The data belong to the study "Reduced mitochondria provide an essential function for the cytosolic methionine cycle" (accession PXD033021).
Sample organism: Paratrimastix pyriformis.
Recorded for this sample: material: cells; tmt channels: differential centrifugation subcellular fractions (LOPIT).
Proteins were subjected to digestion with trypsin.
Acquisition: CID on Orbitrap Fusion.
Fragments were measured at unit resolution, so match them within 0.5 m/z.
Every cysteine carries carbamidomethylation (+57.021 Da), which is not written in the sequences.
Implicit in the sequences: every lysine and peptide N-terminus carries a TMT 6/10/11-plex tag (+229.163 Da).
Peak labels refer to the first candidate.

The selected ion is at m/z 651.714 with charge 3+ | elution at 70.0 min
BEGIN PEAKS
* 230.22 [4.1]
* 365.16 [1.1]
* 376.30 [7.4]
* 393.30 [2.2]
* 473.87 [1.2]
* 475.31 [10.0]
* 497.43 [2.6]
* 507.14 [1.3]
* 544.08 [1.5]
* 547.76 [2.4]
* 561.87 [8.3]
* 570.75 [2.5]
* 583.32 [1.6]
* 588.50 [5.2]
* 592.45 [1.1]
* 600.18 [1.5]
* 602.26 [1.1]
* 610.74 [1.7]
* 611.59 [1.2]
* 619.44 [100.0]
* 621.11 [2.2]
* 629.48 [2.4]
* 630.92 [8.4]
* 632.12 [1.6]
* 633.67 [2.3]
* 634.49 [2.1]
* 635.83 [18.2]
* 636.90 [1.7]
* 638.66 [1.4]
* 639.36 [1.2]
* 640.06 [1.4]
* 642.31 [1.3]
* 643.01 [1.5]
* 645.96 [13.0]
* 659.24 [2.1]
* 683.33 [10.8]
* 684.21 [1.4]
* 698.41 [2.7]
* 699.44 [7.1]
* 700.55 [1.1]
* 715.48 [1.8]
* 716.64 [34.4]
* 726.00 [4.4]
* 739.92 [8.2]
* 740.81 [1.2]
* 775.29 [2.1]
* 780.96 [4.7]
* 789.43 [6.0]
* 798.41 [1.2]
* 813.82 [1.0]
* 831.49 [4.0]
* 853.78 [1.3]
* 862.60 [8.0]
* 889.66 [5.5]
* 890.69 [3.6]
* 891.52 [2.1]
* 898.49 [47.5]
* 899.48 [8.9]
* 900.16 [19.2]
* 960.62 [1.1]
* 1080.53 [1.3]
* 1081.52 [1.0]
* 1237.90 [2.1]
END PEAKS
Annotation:
y1+ +K 376.30
y2+ +V 475.31
y3+ +I 588.50
y4+ +Q 716.64
y5+ +D 831.49
b1+ +Y 393.30
b4++ +NEK 497.43
b5++ +E 561.87
b6+ +D 1237.90
b6++ 619.44
b7++ +Q 683.33
b8++ +I 739.92
b9++ +V 789.43
y4-H2O+ 698.41
y4-NH3+ 699.44
precursor-H2O+++ 645.96
y4-NH3+ iso1 700.55
Sequence: YNEKEDQIVK [firm]
Share of listed intensity explained: 55%
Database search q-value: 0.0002
From protein: Dynein regulatory complex subunit 3 (PAPYR_6008, A0ABQ8UGE3)
Position in protein: 462-471
Taxon: Paratrimastix pyriformis